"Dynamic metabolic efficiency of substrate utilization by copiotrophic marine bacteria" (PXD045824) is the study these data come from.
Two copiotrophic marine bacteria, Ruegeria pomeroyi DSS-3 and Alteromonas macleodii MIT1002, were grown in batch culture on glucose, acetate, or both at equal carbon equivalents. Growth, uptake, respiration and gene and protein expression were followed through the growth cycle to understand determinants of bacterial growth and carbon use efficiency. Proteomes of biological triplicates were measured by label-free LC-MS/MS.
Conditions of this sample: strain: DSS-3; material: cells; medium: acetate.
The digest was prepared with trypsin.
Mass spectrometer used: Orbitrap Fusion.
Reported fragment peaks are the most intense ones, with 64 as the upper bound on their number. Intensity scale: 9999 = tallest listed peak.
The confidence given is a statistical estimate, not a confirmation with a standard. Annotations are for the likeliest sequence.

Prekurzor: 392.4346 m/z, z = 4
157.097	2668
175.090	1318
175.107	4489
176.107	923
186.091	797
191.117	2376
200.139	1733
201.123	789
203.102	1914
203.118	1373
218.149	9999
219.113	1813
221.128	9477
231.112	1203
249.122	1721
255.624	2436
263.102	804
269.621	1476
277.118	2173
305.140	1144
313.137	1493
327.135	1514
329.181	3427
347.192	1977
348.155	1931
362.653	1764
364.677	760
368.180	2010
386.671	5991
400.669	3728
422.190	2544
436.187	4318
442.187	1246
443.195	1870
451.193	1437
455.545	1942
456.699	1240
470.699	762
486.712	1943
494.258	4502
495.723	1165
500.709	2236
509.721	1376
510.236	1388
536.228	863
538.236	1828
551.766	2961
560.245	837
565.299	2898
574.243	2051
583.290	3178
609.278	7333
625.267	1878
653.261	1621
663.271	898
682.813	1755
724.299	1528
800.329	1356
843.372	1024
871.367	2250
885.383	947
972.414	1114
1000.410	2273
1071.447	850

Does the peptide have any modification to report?
The answer is no.

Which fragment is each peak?
y2 +AK = 218.149, y3 +E = 347.192, y4 +F = 494.258, y5 +A = 565.299, y9²⁺ = 551.766, y9³⁺ = 368.180, y10²⁺ +D = 609.278, y11²⁺ +F = 682.813, y11³⁺ = 455.545, b2 +TT = 203.102, y2-H2O = 200.139, y2-NH3 = 201.123, y3-H2O = 329.181, a2 = 175.107, internal AFE = 348.155, internal DREH = 538.236

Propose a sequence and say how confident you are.
TTFDDREHAFEAK, 0.99

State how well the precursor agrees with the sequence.
Theoretical m/z = 392.4350, thus error = -1.1 ppm.

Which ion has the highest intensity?
For m/z 218.149, the assignment is y2: the last 2 residues (AK), charge 1+.